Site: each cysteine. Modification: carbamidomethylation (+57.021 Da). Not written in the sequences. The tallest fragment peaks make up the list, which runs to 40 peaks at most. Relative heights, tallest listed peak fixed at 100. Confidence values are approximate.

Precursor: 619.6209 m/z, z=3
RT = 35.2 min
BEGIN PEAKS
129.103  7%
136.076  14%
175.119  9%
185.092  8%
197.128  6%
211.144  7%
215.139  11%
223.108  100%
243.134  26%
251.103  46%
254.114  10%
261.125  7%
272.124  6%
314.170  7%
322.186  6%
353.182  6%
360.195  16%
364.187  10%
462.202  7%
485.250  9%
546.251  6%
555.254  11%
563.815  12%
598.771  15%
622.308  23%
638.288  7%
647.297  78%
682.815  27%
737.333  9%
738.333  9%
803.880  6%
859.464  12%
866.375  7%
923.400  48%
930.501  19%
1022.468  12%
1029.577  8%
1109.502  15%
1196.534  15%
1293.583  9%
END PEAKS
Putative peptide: SYLEAPSSVGEDHYFR - 0.99
Modifications: none
Molecular formula: C83H117N21O28
Calculated mass: 1855.8377 Da
Precursor mass error: +1.7 ppm
Explained intensity: 85%
Backbone bonds with an ion: 14 of 15
Precursor neutral mass: 1855.841 Da
Residues the ladder does not order: S1-Y2
Peak assignments: 175.119 y1, 322.186 y2, 485.250 y3, 622.308 y4, 737.333 y5, 866.375 y6, 923.400 y7, 462.202 y7++, 1022.468 y8, 1109.502 y9, 555.254 y9++, 1196.534 y10, 598.771 y10++, 1293.583 y11, 647.297 y11++, 682.815 y12++, 803.880 y14++, 251.103 b2, 364.187 b3, 638.288 y11-H2O++, 738.333 y13-H2O++, 546.251 b5-H2O, 223.108 a2, 185.092 int(PS), 215.139 int(LE-CO), 243.134 int(LE), 254.114 int(PSS-H2O), 272.124 int(PSS), 314.170 int(LEA), 136.076 imm Y

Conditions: Conditions of this sample: run type: standard. Spectra were acquired by HCD fragmentation. The peptides are synthetic standards.